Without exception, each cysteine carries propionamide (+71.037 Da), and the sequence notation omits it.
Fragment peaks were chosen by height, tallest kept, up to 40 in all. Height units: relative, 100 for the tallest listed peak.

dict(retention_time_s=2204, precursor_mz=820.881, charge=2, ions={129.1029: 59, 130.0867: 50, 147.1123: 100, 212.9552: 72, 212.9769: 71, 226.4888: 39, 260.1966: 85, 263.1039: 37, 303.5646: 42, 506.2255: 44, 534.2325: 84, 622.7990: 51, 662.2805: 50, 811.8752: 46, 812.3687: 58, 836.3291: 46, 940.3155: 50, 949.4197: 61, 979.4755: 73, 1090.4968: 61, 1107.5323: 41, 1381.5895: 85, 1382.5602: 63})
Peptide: (pyro)-QGVEHQCLSSEELK
ID confidence: 0.99
Calculated monoisotopic mass: 1639.7512 Da; Bond coverage: 7 of 13; From protein: Peroxisomal sarcosine oxidase (PIPOX, Q29RU9)
Fragment ions:
129.1029  y_1-H2O
130.0867  y_1-NH3
147.1123  y_1
260.1966  y_2
534.2325  b_5
622.7990  y_10^2
662.2805  b_6
811.8752  parent-H2O^2
812.3687  parent-NH3^2
836.3291  b_7
949.4197  b_8
979.4755  y_8
1090.4968  y_9-NH3
1107.5323  y_9

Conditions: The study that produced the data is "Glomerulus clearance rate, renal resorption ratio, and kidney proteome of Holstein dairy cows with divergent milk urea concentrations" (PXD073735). Material from Bos taurus was analysed. Digestion of the proteins employed trypsin. Instrument used: Q Exactive HF.